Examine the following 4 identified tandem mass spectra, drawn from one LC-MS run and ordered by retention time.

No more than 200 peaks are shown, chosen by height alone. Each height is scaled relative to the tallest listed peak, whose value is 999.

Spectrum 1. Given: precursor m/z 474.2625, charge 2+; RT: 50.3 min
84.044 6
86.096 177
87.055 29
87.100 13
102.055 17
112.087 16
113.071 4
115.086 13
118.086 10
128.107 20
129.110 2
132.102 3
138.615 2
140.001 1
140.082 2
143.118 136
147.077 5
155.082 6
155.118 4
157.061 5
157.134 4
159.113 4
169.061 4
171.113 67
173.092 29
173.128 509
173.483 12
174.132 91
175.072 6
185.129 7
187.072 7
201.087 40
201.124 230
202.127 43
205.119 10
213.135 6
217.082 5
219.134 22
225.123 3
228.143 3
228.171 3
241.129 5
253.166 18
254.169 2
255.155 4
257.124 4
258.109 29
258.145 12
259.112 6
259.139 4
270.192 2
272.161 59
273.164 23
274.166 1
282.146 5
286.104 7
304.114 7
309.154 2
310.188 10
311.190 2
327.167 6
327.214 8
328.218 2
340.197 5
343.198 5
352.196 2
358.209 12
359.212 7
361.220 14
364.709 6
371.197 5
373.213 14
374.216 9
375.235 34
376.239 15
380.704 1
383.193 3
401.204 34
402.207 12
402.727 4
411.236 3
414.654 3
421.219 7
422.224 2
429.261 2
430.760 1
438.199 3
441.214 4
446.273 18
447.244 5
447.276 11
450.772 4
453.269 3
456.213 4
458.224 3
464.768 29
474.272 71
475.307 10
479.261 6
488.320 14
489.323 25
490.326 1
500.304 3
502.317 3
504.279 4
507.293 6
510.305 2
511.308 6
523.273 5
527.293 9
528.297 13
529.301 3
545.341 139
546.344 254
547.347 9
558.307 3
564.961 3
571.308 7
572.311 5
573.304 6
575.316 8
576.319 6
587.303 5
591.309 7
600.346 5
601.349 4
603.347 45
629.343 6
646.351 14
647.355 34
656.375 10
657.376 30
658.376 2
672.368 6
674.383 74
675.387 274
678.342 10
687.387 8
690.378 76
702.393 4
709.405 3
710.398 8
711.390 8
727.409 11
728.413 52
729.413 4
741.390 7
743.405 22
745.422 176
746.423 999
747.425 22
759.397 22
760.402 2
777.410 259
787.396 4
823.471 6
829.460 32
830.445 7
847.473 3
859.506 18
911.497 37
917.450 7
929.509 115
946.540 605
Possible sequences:
1. GLSSELRSV (0.99)
Calculated monoisotopic mass: 946.5084 Da | Error: +2.2 ppm | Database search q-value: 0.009 | From protein: Membrane-associated tyrosine- and threonine-specific cdc2-inhibitory kinase (PKMYT1, Q99640) | Position in protein: 327-335 | Neutral mass: 946.510 Da
Peak labels: y1 at 118.086, y2 at 205.119, y3 at 361.220, y5 at 603.347, y6 at 690.378, y7 at 777.410, b2 at 171.113, b3 at 258.145, b6 at 587.303, b7 at 743.405, b8 at 830.445, y6-H2O at 672.368, y7-H2O at 759.397, b4-H2O at 327.167, b5-H2O at 456.213, a2 at 143.118, immonium E-H2O at 84.044, immonium L/I at 86.096, immonium E at 102.055, immonium R-NH3 at 112.087, immonium L/I iso1 at 87.100, y7-H2O iso1 at 760.402
Likely co-fragmented peptide: SLAEGLRTV/2 at m/z 473.27, with b2 at 201.124, y2 at 219.134, b3 at 272.161, y3 at 375.235, b4 at 401.204, b5 at 458.224, y4 at 488.320, y5 at 545.341, b6 at 571.308, y6 at 674.383, b7 at 727.409, y7 at 745.422

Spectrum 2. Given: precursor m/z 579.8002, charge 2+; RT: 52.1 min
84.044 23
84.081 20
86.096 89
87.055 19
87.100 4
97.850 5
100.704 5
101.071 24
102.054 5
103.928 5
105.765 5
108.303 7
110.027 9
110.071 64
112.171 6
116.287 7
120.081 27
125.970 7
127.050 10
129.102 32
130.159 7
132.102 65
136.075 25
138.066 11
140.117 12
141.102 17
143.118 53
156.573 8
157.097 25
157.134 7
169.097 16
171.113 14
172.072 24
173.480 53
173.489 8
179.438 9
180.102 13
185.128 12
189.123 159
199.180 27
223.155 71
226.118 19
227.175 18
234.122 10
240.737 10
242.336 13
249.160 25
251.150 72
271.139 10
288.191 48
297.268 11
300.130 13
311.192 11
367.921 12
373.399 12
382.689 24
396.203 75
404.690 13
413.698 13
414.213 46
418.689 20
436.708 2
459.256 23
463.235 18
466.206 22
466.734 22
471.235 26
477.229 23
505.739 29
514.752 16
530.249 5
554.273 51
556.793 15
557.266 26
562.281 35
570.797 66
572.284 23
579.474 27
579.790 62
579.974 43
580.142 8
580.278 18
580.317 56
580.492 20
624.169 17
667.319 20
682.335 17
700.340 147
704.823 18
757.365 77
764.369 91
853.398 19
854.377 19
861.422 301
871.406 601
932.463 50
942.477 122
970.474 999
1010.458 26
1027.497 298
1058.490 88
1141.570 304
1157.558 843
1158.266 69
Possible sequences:
1. HLYGTQGNVGL (0.99)
Calculated monoisotopic mass: 1157.5829 Da | Error: +2.5 ppm | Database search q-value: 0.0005 | From protein: Tetraspanin-4 (TSPAN4, O14817) | Position in protein: 124-134 | Neutral mass: 1157.586 Da
Peak labels: y1 at 132.102, y2 at 189.123, y3 at 288.191, y5 at 459.256, b2 at 251.150, b3 at 414.213, b4 at 471.235, b5 at 572.284, b6 at 700.340, b7 at 757.365, b8 at 871.406, b9 at 970.474, b10 at 1027.497, y2-H2O at 171.113, b3-H2O at 396.203, b5-H2O at 554.273, b6-H2O at 682.335, b8-H2O at 853.398, b8-NH3 at 854.377, b9-NH3^2+ at 477.229, b10-NH3^2+ at 505.739, a2 at 223.155, a9 at 942.477, precursor-H2O^2+ at 570.797, int VG-CO at 129.102, int VG at 157.097, int GN at 172.072, int GNV at 271.139, int QGN at 300.130, immonium Q-NH3 at 84.044, immonium L/I at 86.096, immonium N at 87.055, immonium Q at 101.071, immonium H at 110.071, immonium Y at 136.075, immonium L/I iso1 at 87.100

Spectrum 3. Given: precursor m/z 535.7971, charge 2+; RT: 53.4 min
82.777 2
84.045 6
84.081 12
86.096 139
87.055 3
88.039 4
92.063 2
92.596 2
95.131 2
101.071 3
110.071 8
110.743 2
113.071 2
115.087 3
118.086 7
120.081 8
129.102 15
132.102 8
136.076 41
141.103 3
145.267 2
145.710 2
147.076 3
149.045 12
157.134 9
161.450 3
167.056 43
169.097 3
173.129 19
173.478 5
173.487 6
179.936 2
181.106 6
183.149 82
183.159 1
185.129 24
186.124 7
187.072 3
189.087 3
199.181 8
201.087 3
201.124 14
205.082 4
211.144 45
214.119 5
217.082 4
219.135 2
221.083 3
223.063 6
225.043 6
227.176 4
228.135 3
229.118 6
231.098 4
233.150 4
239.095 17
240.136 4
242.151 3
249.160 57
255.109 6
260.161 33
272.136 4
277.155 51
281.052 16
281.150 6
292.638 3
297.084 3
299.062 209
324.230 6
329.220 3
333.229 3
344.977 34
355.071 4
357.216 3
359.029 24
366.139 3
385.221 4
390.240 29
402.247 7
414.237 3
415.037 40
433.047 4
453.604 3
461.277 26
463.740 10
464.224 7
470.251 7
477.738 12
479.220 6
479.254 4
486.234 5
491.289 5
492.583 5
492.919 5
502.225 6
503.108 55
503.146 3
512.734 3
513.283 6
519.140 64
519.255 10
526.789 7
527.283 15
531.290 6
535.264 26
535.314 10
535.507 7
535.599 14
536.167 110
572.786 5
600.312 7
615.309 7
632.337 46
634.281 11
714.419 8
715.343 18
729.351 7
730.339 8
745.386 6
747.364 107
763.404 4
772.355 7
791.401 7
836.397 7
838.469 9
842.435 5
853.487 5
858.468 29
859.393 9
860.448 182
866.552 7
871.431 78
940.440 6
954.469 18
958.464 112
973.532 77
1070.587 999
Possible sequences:
1. PLIDTERNL (0.99)
Calculated monoisotopic mass: 1069.5768 Da | Error: +2.7 ppm | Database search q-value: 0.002 | Neutral mass: 1069.580 Da
Peak labels: y1 at 132.102, y3 at 402.247, y4 at 531.290, y5 at 632.337, y6 at 747.364, y7 at 860.448, y8 at 973.532, b2 at 211.144, b3 at 324.230, b8^2+ at 470.251, y2-H2O at 228.135, y2-NH3 at 229.118, y3-NH3 at 385.221, y4-H2O at 513.283, y5-NH3 at 615.309, y6-H2O at 729.351, y6-NH3 at 730.339, y7-H2O at 842.435, a2 at 183.149, precursor-H2O^2+ at 526.789, precursor-NH3^2+ at 527.283, precursor at 1070.587, int DTER at 502.225, immonium E-H2O at 84.045, immonium L/I at 86.096, immonium N at 87.055, immonium D at 88.039

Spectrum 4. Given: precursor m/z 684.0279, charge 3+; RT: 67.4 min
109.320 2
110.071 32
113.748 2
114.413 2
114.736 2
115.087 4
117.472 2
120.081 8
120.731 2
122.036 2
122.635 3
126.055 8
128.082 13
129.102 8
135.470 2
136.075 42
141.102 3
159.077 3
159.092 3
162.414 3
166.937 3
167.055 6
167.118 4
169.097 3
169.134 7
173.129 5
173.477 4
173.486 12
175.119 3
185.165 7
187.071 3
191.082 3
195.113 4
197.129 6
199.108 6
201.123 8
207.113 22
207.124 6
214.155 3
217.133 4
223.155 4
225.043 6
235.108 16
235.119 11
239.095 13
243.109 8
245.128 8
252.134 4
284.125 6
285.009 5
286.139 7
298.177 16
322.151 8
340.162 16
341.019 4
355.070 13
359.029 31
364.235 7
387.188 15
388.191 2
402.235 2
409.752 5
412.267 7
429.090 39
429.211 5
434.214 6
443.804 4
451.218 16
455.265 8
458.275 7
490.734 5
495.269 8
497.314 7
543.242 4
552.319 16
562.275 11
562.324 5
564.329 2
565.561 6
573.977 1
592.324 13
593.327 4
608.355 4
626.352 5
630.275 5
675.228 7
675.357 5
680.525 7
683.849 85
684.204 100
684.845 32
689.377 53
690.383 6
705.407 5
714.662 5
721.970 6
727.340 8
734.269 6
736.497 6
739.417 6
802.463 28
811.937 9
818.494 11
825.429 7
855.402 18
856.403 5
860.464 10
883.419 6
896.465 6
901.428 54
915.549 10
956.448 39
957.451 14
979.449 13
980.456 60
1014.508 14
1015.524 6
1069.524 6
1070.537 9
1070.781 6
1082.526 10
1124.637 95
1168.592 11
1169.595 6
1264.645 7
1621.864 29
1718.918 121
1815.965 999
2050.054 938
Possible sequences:
1. YAPPPFLHILPAHQQPHS (0.90)
Calculated monoisotopic mass: 2049.0585 Da | Error: +1.7 ppm | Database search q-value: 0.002 | From protein: Ubiquitin-associated protein 2 (UBAP2, Q5T6F2) | Position in protein: 1059-1076 | Neutral mass: 2049.062 Da
Peak labels: y2 at 243.109, y3 at 340.162, y8 at 901.428, y8^2+ at 451.218, y9 at 1014.508, y11 at 1264.645, y12^2+ at 689.377, y14 at 1621.864, y15 at 1718.918, y16 at 1815.965, b2 at 235.108, b4 at 429.211, y3-H2O at 322.151, y8-H2O at 883.419, a2 at 207.113, int AP-CO at 141.102, int PP-CO at 167.118, int AP at 169.097, int PP at 195.113, int PH-CO at 207.124, int PF-CO at 217.133, int PH at 235.119, int PF at 245.128, int LHI at 364.235, int PAHQ at 434.214, int PPFL at 455.265, int PFLH at 495.269, int PPPFL at 552.319, int PAHQQ at 562.275, int PPFLH at 592.324, int PFLHI at 608.355, int PPFLHI at 705.407, immonium H at 110.071, immonium F at 120.081, immonium Y at 136.075, int PPFLH iso1 at 593.327

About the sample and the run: organism=Homo sapiens. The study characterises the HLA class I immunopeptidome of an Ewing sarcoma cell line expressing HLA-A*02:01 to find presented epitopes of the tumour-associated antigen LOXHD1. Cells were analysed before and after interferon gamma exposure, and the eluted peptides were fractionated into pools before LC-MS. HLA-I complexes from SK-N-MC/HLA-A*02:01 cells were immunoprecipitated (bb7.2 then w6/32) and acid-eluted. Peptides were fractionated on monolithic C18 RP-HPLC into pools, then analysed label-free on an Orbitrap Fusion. Recorded for this sample: run type: fraction series; strain: SK-N-MC expressing HLA-A*02:01; material: cells; health: Ewing sarcoma; treatment: untreated; extract: HLA class I peptides (bb7.2 immunoprecipitation); fraction: 8. Undigested sample; no protease applied. Measured on Orbitrap Fusion.